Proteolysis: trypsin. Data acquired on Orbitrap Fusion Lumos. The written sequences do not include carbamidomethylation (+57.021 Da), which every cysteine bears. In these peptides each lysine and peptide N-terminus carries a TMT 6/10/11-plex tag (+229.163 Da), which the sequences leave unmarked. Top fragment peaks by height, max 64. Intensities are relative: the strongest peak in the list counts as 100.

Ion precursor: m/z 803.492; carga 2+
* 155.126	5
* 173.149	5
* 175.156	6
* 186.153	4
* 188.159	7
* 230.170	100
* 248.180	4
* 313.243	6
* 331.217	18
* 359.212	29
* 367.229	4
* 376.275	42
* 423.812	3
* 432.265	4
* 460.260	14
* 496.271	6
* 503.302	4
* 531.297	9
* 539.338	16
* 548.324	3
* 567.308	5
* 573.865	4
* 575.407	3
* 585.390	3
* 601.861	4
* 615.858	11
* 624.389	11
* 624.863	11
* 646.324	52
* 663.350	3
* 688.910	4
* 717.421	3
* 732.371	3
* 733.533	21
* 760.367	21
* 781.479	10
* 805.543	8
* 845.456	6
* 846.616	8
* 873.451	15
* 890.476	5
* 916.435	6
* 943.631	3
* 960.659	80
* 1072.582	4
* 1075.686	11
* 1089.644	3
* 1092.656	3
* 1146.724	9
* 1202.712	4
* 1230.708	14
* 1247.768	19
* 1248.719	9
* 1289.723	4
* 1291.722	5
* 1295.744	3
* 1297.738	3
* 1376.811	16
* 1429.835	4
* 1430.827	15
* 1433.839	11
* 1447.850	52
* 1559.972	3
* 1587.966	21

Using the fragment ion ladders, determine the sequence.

The precursor m/z of 803.492 at charge 2+ translates to a neutral mass of 1604.969 Da.

y ladder from the C-terminus, baseline water + proton = 19.018:
y1 376.275: +357.257 = K(+229.16)
y2 733.533: +357.258 = K(+229.16)
y3 846.616: +113.083 = L/I
y4 960.659: +114.043 = N
y5 1075.686: +115.027 = D
y6 1146.724: +71.038 = A
y7 1247.768: +101.044 = T
Gap from the last y ion to MH+: 358.21 = E with the terminal +229.16

b series, read from the N-terminus, starting from a proton (1.007):
b1 359.212: +358.205 = E with the terminal +229.16
b2 460.260: +101.048 = T
b3 531.297: +71.037 = A
b4 646.324: +115.027 = D
b5 760.367: +114.043 = N
b6 873.451: +113.084 = L/I
b7 1230.708: +357.257 = K(+229.16)
MH+ minus water minus the last b ion: 357.26 = K(+229.16)

The matching sequence is ETADNLKK, which has a calculated mass of 1604.971 Da. Caveat: nothing in these steps tells L from I.

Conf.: almost certain
Fragment annotation: 230.170 -> tag ion; 331.217 -> a1; 359.212 -> b1; 376.275 -> y1; 432.265 -> a2; 460.260 -> b2; 503.302 -> a3; 531.297 -> b3; 573.865 -> y6^2; 585.390 -> internal NLK; 615.858 -> b7^2; 624.389 -> y7^2; 646.324 -> b4; 732.371 -> a5; 733.533 -> y2; 760.367 -> b5; 845.456 -> a6; 846.616 -> y3; 873.451 -> b6; 943.631 -> y4-NH3; 960.659 -> y4; 1075.686 -> y5; 1146.724 -> y6; 1202.712 -> a7; 1230.708 -> b7; 1247.768 -> y7